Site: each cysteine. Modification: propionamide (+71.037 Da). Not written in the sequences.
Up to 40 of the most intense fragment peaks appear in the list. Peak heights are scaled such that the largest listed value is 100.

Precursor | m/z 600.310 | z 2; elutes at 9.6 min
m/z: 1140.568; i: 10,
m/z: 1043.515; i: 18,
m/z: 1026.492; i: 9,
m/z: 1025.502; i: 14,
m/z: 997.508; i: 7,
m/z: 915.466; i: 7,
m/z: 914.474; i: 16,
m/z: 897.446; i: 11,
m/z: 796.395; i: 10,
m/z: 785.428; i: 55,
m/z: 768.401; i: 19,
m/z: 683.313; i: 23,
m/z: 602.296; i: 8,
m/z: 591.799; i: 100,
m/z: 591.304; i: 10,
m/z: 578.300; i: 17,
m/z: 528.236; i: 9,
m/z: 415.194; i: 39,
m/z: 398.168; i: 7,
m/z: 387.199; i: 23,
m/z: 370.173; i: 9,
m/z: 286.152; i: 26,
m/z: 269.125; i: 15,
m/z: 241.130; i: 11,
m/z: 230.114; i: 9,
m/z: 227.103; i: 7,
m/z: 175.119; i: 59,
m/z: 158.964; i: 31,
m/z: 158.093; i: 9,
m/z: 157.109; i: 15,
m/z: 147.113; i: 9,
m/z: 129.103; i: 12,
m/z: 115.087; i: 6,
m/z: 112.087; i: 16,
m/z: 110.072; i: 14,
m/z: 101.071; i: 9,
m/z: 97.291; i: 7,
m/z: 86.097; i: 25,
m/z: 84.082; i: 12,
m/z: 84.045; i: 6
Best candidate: REEPGNITQR, very strong, 99%
Monoisotopic mass: 1198.6054 Da | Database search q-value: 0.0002 | From protein: Spectrin alpha chain, erythrocytic 1 (SPTA1, P02549) | Protein's organism: Homo sapiens | Neutral mass: 1198.605 Da | Residues whose order the peaks leave open: P4-N6
Annotation: 84.045 -> imm(E-H2O) | 86.097 -> imm(L/I) | 101.071 -> imm(Q) | 112.087 -> imm(R-NH3) | 157.109 -> y1-H2O | 158.093 -> y1-NH3 | 175.119 -> y1 | 227.103 -> EP internal | 230.114 -> TQ internal | 269.125 -> b2-NH3 | 286.152 -> b2 | 387.199 -> a3 | 398.168 -> b3-NH3 | 415.194 -> b3 | 591.304 -> precursor-H2O(2+) | 591.799 -> precursor-NH3(2+) | 683.313 -> b6 | 768.401 -> y7-NH3 | 785.428 -> y7 | 796.395 -> b7 | 897.446 -> b8 | 914.474 -> y8 | 997.508 -> a9 | 1025.502 -> b9 | 1026.492 -> y9-NH3 | 1043.515 -> y9

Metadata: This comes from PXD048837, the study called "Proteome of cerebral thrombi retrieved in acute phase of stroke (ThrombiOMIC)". The sample under study is from Homo sapiens. Sample conditions: material: cerebral thrombus; clinical group: acute ischemic stroke with large vessel occlusion; treatment: mechanical thrombectomy; extract: gel portion 130-40 kDa, in-gel tryptic digest. The proteins were cleaved with trypsin. Fragmentation by HCD; spectra measured on Q Exactive.